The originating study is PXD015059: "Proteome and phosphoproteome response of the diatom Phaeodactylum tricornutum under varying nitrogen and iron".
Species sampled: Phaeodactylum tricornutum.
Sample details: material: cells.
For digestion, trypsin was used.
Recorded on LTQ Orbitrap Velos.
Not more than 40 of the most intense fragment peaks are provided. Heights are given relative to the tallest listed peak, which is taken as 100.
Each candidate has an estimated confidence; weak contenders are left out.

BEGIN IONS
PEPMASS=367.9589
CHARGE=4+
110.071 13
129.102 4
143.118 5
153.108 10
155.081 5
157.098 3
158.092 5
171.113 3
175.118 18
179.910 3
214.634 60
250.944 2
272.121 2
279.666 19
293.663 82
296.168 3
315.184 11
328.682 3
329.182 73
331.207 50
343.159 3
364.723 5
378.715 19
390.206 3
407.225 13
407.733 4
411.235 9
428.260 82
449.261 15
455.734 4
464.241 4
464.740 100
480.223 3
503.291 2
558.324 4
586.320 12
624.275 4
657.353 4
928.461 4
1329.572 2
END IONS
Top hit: [+304.2054]-SGHAVGDIPGVR
Assignment confidence: firm
Elemental formula: C56[13C]7H105N20[15N]O19
Theoretical neutral mass: 1467.8101 Da
Error: -2.4 ppm
Backbone bonds with an ion: 9 of 11
Source protein: 40S ribosomal protein S23 (PTTT1_LOCUS29225, A0A8J9S7H6)
Taxon: Phaeodactylum tricornutum
Neutral mass: 1467.806 Da
Stretches of unproven order: S1-G2, G10-V11
Fragment annotation:
* 464.740 = b7^2+
* 293.663 = b3^2+
* 428.260 = y4
* 329.182 = b4^2+
* 214.634 = y4^2+
* 331.207 = y3
* 378.715 = b5^2+
* 175.118 = y1
* 449.261 = b2
* 407.225 = b6^2+
* 110.071 = H immonium
* 586.320 = b3
* 411.235 = y4-NH3
* 158.092 = y1-NH3
* 155.081 = PG internal
* 143.118 = AV-CO internal
* 558.324 = a3
* 657.353 = b4
* 928.461 = b7
* 455.734 = b7-H2O^2+
* 328.682 = y6^2+
* 171.113 = AV internal
* 343.159 = AVGD internal
* 272.121 = VGD internal